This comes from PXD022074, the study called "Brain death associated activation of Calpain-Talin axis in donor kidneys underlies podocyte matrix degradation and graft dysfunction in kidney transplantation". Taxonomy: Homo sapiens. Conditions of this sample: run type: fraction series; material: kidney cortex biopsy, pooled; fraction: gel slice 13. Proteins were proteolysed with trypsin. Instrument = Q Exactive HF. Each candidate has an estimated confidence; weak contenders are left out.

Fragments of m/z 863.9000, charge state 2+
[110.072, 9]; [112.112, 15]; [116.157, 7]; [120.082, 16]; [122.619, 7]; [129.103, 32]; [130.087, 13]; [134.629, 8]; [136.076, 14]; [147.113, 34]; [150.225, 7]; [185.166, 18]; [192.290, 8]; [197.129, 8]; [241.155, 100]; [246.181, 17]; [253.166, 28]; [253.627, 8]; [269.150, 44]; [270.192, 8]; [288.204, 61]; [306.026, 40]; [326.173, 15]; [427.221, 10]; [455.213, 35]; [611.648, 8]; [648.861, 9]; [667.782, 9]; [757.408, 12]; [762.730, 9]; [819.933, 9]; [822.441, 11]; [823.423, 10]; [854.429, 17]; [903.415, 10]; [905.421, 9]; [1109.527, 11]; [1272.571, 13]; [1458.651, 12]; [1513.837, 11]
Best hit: (+26.02)-ELGEYGFHEYTEVK, 90%
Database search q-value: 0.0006 | Species: Homo sapiens | Neutral mass: 1725.785 Da
Fragment ions:
147.113  y1+ +K
246.181  y2+ +V
1109.527  y9+
1458.651  y12+ +GEY
269.150  b2+ +(+26.02)-EL
326.173  b3+ +G
455.213  b4+ +E
129.103  y1-H2O+
130.087  y1-NH3+
667.782  b11-H2O++
241.155  a2+
427.221  a4+
110.072  H immonium
120.082  F immonium
136.076  Y immonium